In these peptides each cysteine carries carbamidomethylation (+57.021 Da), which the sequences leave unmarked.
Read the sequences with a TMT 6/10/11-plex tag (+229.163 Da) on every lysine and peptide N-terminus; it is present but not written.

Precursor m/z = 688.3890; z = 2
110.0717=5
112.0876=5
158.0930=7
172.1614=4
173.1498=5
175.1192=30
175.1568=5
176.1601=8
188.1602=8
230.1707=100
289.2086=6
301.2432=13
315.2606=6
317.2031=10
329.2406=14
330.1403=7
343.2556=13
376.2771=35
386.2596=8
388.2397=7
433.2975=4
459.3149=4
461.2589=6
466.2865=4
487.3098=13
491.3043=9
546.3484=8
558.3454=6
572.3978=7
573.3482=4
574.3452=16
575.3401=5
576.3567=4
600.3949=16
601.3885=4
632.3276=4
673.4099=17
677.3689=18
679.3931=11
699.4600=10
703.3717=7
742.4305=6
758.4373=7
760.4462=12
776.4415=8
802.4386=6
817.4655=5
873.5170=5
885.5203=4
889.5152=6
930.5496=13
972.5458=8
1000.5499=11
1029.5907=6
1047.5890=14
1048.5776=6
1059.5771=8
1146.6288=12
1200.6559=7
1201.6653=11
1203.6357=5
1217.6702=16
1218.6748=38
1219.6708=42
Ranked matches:
* SSGIVSLGVGDR, near certain, 99%
Chemical formula: C55[13C]4H103N16[15N]O20 | Calculated monoisotopic mass: 1374.7670 Da | Precursor error: -2.6 ppm | Share of listed intensity explained: 41% | Bonds covered: 9 of 11 | Source protein: Collagen alpha-3(VI) chain (COL6A3, P12111) | Location: 1565-1576 | Order taken from the database: V9-D11
Fragment matches:
110.0717=5 (?)
112.0876=5 (R-17 immonium)
158.0930=7 (y1-17)
172.1614=4 (?)
173.1498=5 (?)
175.1192=30 (y1)
175.1568=5 (?)
176.1601=8 (?)
188.1602=8 (?)
230.1707=100 (cleaved tag)
289.2086=6 (a1)
301.2432=13 (?)
315.2606=6 (?)
317.2031=10 (b1)
329.2406=14 (?)
330.1403=7 (y3-17)
343.2556=13 (?)
376.2771=35 (?)
386.2596=8 (?)
388.2397=7 (?)
433.2975=4 (?)
459.3149=4 (?)
461.2589=6 (b3)
466.2865=4 (?)
487.3098=13 (?)
491.3043=9 (?)
546.3484=8 (a4)
558.3454=6 (?)
572.3978=7 (?)
573.3482=4 (?)
574.3452=16 (b4)
575.3401=5 (?)
576.3567=4 (?)
600.3949=16 (?)
601.3885=4 (?)
632.3276=4 (?)
673.4099=17 (b5)
677.3689=18 (?)
679.3931=11 (precursor-18^2)
699.4600=10 (?)
703.3717=7 (y7)
742.4305=6 (b6-18)
758.4373=7 (?)
760.4462=12 (b6)
776.4415=8 (?)
802.4386=6 (y8)
817.4655=5 (?)
873.5170=5 (b7)
885.5203=4 (?)
889.5152=6 (?)
930.5496=13 (b8)
972.5458=8 (y10)
1000.5499=11 (?)
1029.5907=6 (?)
1047.5890=14 (?)
1048.5776=6 (?)
1059.5771=8 (y11)
1146.6288=12 (?)
1200.6559=7 (?)
1201.6653=11 (b11)
1203.6357=5 (?)
1217.6702=16 (?)
1218.6748=38 (?)
1219.6708=42 (?)

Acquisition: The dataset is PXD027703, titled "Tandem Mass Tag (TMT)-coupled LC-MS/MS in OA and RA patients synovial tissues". The sample was taken from Homo sapiens. Quantitative proteomics comparing synovial tissue from rheumatoid arthritis and osteoarthritis patients undergoing joint replacement. Patient samples were pooled into three groups per disease, TMT-labelled, combined into one multiplex and fractionated by high pH reversed phase; each run is one fraction of the mixed sample. Sample conditions: run type: fraction series; material: synovial tissue; mixed groups: rheumatoid arthritis pools and osteoarthritis pools; extract: high pH reversed-phase peptide fraction. Proteins were subjected to digestion with trypsin. Spectra were recorded on Q Exactive using HCD fragmentation.